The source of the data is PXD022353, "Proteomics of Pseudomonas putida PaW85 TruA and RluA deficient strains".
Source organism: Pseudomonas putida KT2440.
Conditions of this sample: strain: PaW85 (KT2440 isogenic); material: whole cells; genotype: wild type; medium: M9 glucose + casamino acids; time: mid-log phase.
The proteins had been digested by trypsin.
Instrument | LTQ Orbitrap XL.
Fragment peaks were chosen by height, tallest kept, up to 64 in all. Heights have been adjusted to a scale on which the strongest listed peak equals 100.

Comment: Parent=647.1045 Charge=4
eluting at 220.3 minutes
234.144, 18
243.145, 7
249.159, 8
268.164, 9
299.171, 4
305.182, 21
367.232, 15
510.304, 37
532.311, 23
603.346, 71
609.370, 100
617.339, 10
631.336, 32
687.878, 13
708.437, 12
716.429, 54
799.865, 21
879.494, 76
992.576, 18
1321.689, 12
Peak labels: 234.144 = y2, 305.182 = y3, 532.311 = y5, 603.346 = y6, 716.429 = y7, 992.576 = y9, 1321.689 = y12, 243.145 = b2, 510.304 = b5, 609.370 = b6, 708.437 = b7, 879.494 = b10, 268.164 = int PVA, 299.171 = int LAN, 367.232 = int PVAV
Interpretation: NKPVAVVGGGNTAVEEALYLANIASK
How sure: 90%
Mods: none | Formula: C114H189N31O37 | Monoisotopic mass: 2584.3861 Da | Precursor error: +1.1 ppm | Matched intensity: 85% | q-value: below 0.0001 | Species: Pseudomonas putida